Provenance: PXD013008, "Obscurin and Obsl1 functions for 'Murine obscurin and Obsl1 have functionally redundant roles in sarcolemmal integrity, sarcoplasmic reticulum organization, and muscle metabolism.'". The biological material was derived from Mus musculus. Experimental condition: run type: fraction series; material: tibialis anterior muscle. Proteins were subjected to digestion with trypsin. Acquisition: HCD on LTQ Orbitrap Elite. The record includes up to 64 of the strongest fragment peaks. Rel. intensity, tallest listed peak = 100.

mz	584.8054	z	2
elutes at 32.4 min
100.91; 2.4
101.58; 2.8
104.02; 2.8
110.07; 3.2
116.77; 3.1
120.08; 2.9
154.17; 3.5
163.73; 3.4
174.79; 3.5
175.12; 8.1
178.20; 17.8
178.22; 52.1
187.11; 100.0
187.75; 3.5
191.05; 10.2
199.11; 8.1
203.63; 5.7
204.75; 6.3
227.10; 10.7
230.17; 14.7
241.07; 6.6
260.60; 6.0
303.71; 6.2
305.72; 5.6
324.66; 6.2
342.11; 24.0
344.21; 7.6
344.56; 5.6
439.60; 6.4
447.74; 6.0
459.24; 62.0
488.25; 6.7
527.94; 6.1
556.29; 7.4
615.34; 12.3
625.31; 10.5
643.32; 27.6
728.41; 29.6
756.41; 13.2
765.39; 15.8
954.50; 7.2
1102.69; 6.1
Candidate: [TMT6plex]-NDPSLPEPA (confidence 0.99)
Calculated mass: 1167.5975 Da | Intensity explained: 53% | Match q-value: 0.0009 | Source protein: Asparagine--tRNA ligase, cytoplasmic (Nars1, Q8BP47) | Protein's organism: Mus musculus | Observed mass: 1167.596 Da | Specificity: one end was not made by the enzyme | Order taken from the database: P6-E7, P8-A9
Ion assignments: 187.11 [y2+] | 199.11 [PE-CO internal] | 227.10 [PE internal] | 230.17 [cleaved tag] | 344.21 [b1+] | 459.24 [b2+] | 556.29 [b3+] | 625.31 [b4-H2O+] | 643.32 [b4+] | 728.41 [a5+] | 756.41 [b5+]